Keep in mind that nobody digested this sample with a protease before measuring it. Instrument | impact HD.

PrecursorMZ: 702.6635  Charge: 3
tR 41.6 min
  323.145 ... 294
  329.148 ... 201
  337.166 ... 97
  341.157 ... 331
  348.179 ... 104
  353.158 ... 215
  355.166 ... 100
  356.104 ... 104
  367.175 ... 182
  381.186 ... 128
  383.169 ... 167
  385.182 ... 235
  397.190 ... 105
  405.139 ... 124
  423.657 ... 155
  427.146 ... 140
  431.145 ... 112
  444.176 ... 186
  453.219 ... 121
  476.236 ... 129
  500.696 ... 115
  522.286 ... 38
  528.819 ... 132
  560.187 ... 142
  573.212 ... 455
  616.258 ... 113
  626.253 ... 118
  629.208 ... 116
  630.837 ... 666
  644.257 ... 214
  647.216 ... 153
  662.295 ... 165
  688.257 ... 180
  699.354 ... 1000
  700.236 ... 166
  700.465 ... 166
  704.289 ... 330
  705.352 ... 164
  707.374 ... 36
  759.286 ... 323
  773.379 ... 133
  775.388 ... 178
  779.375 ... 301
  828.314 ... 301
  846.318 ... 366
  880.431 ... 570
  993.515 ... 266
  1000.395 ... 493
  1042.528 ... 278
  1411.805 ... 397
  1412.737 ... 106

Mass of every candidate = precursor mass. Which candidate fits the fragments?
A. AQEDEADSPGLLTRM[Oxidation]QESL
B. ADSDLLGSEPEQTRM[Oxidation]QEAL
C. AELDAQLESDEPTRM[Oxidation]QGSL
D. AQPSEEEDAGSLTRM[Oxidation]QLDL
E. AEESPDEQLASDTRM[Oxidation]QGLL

AQEDEADSPGLLTRM[Oxidation]QESL, labeled A.

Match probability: 0.99
Peaks accounted for: 630.837 -> y11(2+) | 880.431 -> y7 | 1000.395 -> b10 | 573.212 -> b5 | 846.318 -> b8 | 759.286 -> b7 | 779.375 -> y6 | 828.314 -> b8-H2O | 993.515 -> y8 | 644.257 -> b6 | 329.148 -> b3 | 444.176 -> b4 | 427.146 -> b4-NH3 | 476.236 -> y4 | 381.186 -> y6-H2O(2+) | 626.253 -> b6-H2O | 616.258 -> a6 | 431.145 -> int(DEAD) | 348.179 -> y3